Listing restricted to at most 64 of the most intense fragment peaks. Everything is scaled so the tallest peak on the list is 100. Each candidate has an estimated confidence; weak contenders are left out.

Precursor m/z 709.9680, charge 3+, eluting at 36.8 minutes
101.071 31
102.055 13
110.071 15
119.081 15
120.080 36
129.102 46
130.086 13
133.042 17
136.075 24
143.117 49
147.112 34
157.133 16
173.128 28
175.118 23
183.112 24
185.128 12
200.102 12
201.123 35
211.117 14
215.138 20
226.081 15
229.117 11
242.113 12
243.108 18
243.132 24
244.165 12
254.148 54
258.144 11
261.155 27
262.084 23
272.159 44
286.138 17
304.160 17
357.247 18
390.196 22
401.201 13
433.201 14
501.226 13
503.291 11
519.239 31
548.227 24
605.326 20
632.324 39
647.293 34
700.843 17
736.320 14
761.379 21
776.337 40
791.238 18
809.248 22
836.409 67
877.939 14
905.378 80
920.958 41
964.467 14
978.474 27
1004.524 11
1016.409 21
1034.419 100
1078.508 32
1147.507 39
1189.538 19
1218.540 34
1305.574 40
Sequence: TC[Carbamidomethyl]AGC[Carbamidomethyl]GDSLQNQGFIEEGGK (99%)
Calculated mass: 2126.8997 Da | Mass error: -8.2 ppm | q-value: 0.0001 | Source protein: PDZ and LIM domain protein 5-like isoform X1 (LOC116308055, A0A6P8J2Q6) | Location: 438-457
Peak annotations: 836.409 y8, 129.102 y1-H2O, 632.324 y6, 120.080 imm F, 147.112 y1, 1078.508 y10, 519.239 y5, 101.071 imm Q, 261.155 y3, 262.084 b2, 390.196 y4, 809.248 b8, 761.379 y7-H2O, 1189.538 y11-NH3, 791.238 b8-H2O, 133.042 imm C(cam), 964.467 y9, 501.226 y5-H2O, 102.055 imm E, 130.086 y1-NH3

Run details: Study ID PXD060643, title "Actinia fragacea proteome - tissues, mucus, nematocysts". Sample from Actinia fragacea. Sample details: extract: SDT buffer protein extract, trypsin digest. Digestion was done with trypsin. The mass spectrometer used was Q Exactive HF, with HCD as the fragmentation method.